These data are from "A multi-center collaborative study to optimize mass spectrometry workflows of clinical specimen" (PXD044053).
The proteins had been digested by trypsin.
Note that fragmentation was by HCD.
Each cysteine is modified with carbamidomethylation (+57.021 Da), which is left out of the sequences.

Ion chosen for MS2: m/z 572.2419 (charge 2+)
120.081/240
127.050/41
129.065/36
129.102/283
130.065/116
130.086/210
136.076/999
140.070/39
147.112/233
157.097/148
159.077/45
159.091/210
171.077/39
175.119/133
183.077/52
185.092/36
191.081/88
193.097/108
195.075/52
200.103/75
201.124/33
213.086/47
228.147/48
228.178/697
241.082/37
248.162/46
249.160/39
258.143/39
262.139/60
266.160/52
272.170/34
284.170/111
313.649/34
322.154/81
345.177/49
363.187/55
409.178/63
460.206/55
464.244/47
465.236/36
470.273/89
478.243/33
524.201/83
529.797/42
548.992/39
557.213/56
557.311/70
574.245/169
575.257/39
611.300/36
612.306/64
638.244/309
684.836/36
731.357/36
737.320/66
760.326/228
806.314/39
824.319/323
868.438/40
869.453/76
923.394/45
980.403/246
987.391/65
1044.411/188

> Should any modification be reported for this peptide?
Yes (oxidation on M7).

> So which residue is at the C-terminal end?
Residue: lysine (K).

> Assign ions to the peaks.
m/z 147.11: y1 +K
m/z 262.14: y2 +D
m/z 409.18: y3 +M[+15.9949]
m/z 524.20: y4 +D
m/z 638.24: y5 +N
m/z 824.32: y6 +W
m/z 987.39: y7 +Y
m/z 1044.41: y8 +G
m/z 157.10: b2 +VG
m/z 130.09: y1-NH3
m/z 345.18: y3-CH4SO
m/z 460.21: y4-CH4SO
m/z 574.25: y5-CH4SO
m/z 760.33: y6-CH4SO
m/z 806.31: y6-H2O
m/z 923.39: y7-CH4SO
m/z 980.40: y8-CH4SO
m/z 129.10: a2
m/z 136.08: Y immonium
m/z 159.09: W immonium

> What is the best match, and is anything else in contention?
VGYWNDM[+15.9949]DK, high, 99%

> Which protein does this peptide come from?
Glutamate receptor 4 (GRIA4, P48058), residues 387 to 395.

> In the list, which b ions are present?
b2.

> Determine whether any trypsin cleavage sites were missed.
The peptide contains none.

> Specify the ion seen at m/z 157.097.
The peak at m/z 157.097 is the ion b2, which here means the first 2 residues (VG), charge 1+.